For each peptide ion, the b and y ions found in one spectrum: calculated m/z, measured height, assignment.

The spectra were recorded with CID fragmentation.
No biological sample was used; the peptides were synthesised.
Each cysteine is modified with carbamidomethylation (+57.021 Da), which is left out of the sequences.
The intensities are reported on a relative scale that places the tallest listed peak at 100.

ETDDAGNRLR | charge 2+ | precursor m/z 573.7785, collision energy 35
175.119 <3> (y1)
231.098 <2> (b2)
288.203 <3> (y2)
308.188 <1> (y5(2+))
343.706 <100> (y6(2+))
401.220 <56> (y7(2+))
444.304 <5> (y3)
458.733 <11> (y8(2+))
461.151 <5> (b4)
509.257 <22> (y9(2+))
532.189 <4> (b5)
558.347 <40> (y4)
615.369 <1> (y5)
686.406 <4> (y6)
859.354 <2> (b8)
972.438 <6> (b9)

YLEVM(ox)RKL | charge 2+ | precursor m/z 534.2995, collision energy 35
277.155 <58> (b2)
396.226 <54> (y6(2+))
406.197 <33> (b3)
416.298 <12> (y3)
452.768 <50> (y7(2+))
468.752 <46> (b7(2+))
505.266 <8> (b4)
563.333 <33> (y4)
662.402 <58> (y5)
791.444 <100> (y6)
808.402 <8> (b6)

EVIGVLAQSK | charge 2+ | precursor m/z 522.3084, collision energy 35
229.118 <10> (b2)
234.145 <4> (y2)
342.202 <4> (b3)
362.203 <8> (y3)
399.224 <3> (b4)
408.253 <33> (y8(2+))
433.241 <28> (y4)
498.292 <11> (b5)
546.325 <100> (y5)
611.376 <6> (b6)
645.393 <9> (y6)
682.413 <3> (b7)
702.414 <37> (y7)
810.472 <3> (b8)
815.499 <23> (y8)
897.504 <1> (b9)

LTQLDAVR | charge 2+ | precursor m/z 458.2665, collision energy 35
175.119 <13> (y1)
215.139 <29> (b2)
274.187 <8> (y2)
343.198 <16> (b3)
345.224 <22> (y3)
351.201 <48> (y6(2+))
401.725 <20> (y7(2+))
571.309 <7> (b5)
573.336 <51> (y5)
642.346 <3> (b6)
701.394 <100> (y6)
741.414 <7> (b7)
802.442 <8> (y7)

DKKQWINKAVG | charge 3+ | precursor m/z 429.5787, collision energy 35
175.108 <11> (y2)
244.129 <8> (b2)
301.187 <6> (y6(2+))
343.685 <11> (b5(2+))
372.224 <14> (b3)
374.240 <11> (y4)
394.227 <14> (y7(2+))
400.227 <33> (b6(2+))
457.248 <6> (b7(2+))
458.256 <6> (y8(2+))
488.283 <81> (y5)
500.283 <17> (b4)
521.296 <50> (b8(2+))
522.303 <100> (y9(2+))
556.814 <42> (b9(2+))
586.351 <11> (y10(2+))
601.367 <22> (y6)
606.348 <28> (b10(2+))
686.362 <8> (b5)
787.446 <6> (y7)

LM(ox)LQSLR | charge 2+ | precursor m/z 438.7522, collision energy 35
175.119 <4> (y1)
261.127 <22> (b2)
288.203 <2> (y2)
374.211 <11> (b3)
375.235 <17> (y3)
382.210 <12> (y6(2+))
502.269 <5> (b4)
503.294 <20> (y4)
616.378 <100> (y5)
702.385 <2> (b6)
763.413 <4> (y6)

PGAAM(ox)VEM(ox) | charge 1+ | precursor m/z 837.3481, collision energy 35
295.096 <5> (y2)
297.156 <5> (b4)
394.164 <4> (y3)
444.191 <19> (b5)
541.200 <7> (y4)
543.260 <55> (b6)
612.237 <6> (y5)
672.302 <100> (b7)
683.274 <3> (y6)
740.295 <3> (y7)